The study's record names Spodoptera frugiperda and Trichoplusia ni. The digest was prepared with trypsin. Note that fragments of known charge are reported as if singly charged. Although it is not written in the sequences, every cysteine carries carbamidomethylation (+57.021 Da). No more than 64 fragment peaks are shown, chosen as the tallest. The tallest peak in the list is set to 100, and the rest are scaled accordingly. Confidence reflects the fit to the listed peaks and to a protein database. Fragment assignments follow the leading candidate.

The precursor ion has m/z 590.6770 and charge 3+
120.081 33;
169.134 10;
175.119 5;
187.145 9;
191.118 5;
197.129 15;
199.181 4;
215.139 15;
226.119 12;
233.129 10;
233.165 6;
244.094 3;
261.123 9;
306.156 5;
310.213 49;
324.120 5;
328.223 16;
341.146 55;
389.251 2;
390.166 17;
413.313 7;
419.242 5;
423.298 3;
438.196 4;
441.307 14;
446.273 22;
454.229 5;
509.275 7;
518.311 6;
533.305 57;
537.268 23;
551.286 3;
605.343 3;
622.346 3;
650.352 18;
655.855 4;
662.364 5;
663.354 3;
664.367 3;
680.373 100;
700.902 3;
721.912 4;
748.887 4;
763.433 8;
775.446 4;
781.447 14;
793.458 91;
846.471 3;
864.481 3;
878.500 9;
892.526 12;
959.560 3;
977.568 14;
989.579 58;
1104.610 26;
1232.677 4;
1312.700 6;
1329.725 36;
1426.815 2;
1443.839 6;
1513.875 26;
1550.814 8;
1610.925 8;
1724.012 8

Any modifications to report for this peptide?
Modifications to report: none.

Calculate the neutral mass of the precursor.
Evaluating 3 × (m/z − 1.00728) gives 1769.009 Da.

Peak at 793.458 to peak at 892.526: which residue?
Between the peaks lies a gap of 99.068, matching valine (V), for which the residue mass is 99.068.

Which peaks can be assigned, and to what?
{"y1": 175.119, "y3": 389.251, "y4": 446.273, "y5": 533.305, "y6": 680.373, "y7": 793.458, "y8": 892.526, "y9": 989.579, "y10": 1104.610, "y12": 1329.725, "b2": 215.139, "b3": 328.223, "b4": 441.307, "b7": 781.447, "b8": 878.500, "b9": 977.568, "y6-H2O": 662.364, "y7-H2O": 775.446, "y12-NH3": 1312.700, "b2-H2O": 197.129, "b3-H2O": 310.213, "b4-H2O": 423.298, "b7-H2O": 763.433, "b9-H2O": 959.560, "a2": 187.145, "a4": 413.313, "int. PQ": 226.119, "int. QD": 244.094, "int. PQD": 341.146, "int. PQDP": 438.196, "int. IPQD": 454.229, "int. PQDPV": 537.268, "int. PQDPVL": 650.352, "immonium F": 120.081}

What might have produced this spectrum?
ITIIPQDPVLFSGTLR
Confidence: firm, 99%

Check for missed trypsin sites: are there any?
No missed cleavages.

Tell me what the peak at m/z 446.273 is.
m/z 446.273 is labelled y4, which refers to the last 4 residues (GTLR), charge 1+.